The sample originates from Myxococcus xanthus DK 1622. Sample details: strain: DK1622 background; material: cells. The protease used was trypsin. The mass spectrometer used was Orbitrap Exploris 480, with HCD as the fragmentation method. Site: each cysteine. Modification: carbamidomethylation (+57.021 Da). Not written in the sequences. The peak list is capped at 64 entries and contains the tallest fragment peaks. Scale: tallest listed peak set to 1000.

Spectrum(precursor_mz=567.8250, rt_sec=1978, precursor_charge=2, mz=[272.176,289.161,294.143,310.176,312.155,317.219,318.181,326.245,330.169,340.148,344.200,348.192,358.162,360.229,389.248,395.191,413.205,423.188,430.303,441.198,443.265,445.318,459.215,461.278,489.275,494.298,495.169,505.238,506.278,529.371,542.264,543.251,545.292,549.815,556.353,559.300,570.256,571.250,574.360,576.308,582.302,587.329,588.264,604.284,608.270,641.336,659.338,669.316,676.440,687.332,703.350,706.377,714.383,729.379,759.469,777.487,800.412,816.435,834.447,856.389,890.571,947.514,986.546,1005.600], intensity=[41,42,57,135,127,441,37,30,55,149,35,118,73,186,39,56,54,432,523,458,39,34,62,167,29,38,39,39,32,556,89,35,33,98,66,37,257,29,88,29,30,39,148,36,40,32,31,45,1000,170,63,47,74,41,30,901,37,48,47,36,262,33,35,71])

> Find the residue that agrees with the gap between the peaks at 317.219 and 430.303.
Difference 113.084, in line with leucine or isoleucine (L/I) (residue mass 113.084).

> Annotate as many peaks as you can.
317.219: y3 | 430.303: y4 | 529.371: y5 | 676.440: y6 | 777.487: y7 | 389.248: y7++ | 890.571: y8 | 1005.600: y9 | 358.162: b3 | 494.298: y9-H2O++ | 340.148: b3-H2O | 441.198: b4-H2O | 588.264: b5-H2O | 687.332: b6-H2O | 800.412: b7-H2O | 330.169: a3 | 326.245: int VLI | 348.192: int TFV | 360.229: int FVL | 461.278: int LTFV

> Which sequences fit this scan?
EDLTFVLIGK (99%)

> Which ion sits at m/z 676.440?
The ion y6 gives the peak at m/z 676.440; it corresponds to the last 6 residues (FVLIGK), charge 1+.

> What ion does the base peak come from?
The ion y6 gives the peak at m/z 676.440; it corresponds to the last 6 residues (FVLIGK), charge 1+.

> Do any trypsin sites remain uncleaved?
No missed sites.

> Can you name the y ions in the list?
y3, y4, y5, y6, y7, y8 and y9.